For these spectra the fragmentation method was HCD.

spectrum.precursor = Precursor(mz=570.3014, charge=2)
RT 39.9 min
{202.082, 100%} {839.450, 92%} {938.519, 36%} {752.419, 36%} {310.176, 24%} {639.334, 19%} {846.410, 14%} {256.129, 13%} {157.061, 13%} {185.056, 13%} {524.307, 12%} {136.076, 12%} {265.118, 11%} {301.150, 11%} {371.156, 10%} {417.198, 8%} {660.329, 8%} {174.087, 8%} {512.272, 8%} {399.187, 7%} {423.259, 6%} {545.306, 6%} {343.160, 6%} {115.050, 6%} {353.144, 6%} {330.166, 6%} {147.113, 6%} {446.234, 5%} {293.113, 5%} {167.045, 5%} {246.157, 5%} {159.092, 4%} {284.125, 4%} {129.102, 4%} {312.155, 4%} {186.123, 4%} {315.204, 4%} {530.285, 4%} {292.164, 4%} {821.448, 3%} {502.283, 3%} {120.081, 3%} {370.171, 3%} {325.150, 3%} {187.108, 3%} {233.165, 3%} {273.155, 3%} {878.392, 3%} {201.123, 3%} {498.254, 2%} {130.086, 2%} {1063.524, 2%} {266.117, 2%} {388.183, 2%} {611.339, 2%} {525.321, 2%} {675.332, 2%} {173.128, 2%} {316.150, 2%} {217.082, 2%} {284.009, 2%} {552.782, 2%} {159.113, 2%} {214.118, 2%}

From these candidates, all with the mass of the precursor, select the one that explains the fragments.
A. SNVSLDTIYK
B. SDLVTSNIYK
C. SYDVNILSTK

Best fit: A

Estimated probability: 0.99
Identified fragments: [(129.102, "y1-H2O"), (130.086, "y1-NH3"), (136.076, "imm(Y)"), (147.113, "y1"), (159.113, "internal-VS-CO"), (173.128, "internal-SL-CO"), (174.087, "a2"), (185.056, "b2-NH3"), (186.123, "internal-NV-CO"), (187.108, "internal-VS"), (201.123, "internal-SL"), (202.082, "b2"), (214.118, "internal-NV"), (217.082, "internal-DT"), (273.155, "a3"), (284.125, "b3-NH3"), (292.164, "y2-H2O"), (301.150, "b3"), (310.176, "y2"), (312.155, "internal-LDT-H2O"), (316.150, "internal-SLD"), (330.166, "internal-LDT"), (370.171, "b4-H2O"), (371.156, "b4-NH3"), (388.183, "b4"), (417.198, "internal-SLDT"), (423.259, "y3"), (524.307, "y4"), (639.334, "y5"), (752.419, "y6"), (839.450, "y7"), (938.519, "y8")]